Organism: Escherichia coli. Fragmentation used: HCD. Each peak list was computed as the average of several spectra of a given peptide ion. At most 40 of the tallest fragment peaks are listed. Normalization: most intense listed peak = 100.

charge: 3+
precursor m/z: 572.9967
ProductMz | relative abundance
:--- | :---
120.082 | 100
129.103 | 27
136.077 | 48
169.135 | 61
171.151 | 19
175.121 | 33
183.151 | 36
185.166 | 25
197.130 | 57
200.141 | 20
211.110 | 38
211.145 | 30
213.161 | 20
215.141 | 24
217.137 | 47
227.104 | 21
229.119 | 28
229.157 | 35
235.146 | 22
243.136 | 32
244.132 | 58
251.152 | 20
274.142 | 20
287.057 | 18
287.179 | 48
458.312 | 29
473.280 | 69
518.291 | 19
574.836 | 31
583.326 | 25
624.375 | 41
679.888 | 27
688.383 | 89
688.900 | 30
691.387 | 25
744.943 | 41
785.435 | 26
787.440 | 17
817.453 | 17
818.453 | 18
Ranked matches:
* (ac)-SVLQVLHIPDERLR: high
Elemental formula: C76H129N23O22 | Intensity explained: 30% | Bond coverage: 8 of 13 | Protein match: Peptide deformylase (def, P0A6K3) | Location: 2-15 | Order not shown by the fragments: S1-V2, L3-Q4, H7-I8, E11-L13
Matched peaks:
| m/z | ion |
|---|---|
| 175.121 | y(1)+ |
| 211.110 | b(2)-H2O+ |
| 229.119 | b(2)+ |
| 287.179 | y(4)++ |
| 518.291 | y(8)++ |
| 574.836 | y(9)++ |
| 624.375 | y(10)++ |
| 679.888 | y(11)-NH3++ |
| 688.383 | y(5)+ |
| 744.943 | y(12)++ |
| 785.435 | y(6)+ |